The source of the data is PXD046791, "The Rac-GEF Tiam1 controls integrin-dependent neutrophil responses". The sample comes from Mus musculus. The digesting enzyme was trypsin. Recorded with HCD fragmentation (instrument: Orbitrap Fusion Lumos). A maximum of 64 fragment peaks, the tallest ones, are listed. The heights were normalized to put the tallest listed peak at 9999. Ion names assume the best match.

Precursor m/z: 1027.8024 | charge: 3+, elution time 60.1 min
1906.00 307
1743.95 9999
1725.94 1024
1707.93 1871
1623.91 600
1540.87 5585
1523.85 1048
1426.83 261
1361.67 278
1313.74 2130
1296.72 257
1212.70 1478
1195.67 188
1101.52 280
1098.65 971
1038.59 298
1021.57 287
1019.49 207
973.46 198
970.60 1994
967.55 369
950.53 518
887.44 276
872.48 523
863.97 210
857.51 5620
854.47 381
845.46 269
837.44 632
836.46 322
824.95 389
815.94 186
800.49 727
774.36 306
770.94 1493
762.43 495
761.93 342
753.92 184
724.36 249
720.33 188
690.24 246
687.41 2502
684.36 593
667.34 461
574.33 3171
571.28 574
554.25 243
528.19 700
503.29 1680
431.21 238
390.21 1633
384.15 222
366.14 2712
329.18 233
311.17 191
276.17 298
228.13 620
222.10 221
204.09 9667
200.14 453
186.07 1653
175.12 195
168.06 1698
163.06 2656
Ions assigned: y1 +R = 175.12, y2 +T = 276.17, y3 +N = 390.21, y4 +I = 503.29, y5 +A = 574.33, y6 +L = 687.41, y7 +L = 800.49, y8 +G = 857.51, y9 +L = 970.60, y10 +Q = 1098.65, y11 +N = 1212.70, y12 +T = 1313.74, y13 +L = 1426.83, b2 +NL = 228.13, b3 +T = 329.18, b5 +NQ = 571.28, b6 +L = 684.36, b8 +GL = 854.47, b9 +L = 967.55, b10 +A = 1038.59, y11-NH3 = 1195.67, y12-NH3 = 1296.72, b3-H2O = 311.17, b5-NH3 = 554.25, b6-NH3 = 667.34, b7-NH3 = 724.36, b8-H2O = 836.46, b8-NH3 = 837.44, b9-NH3 = 950.53, b10-NH3 = 1021.57, a2 = 200.14, oxonium HexNAc-2H2O = 168.06, oxonium HexNAc-H2O = 186.07, oxonium HexNAc = 204.09, oxonium HexHexNAc = 366.14, oxonium Hex2HexNAc = 528.19, Y0^2 = 770.94, Y1^2 = 872.48, Y0 = 1540.87, Y1 = 1743.95
First choice: N[+1540.5285]LTNQLGLLAINTR (strong)
Modified residues: an N-glycan of composition HexNAc2Hex7 on N1
Elemental formula: C124H213N23O66
Calculated mass: 3080.4018 Da
Cleavages seen: 13 of 13
Taxon: Mus musculus
Order not shown by the fragments: none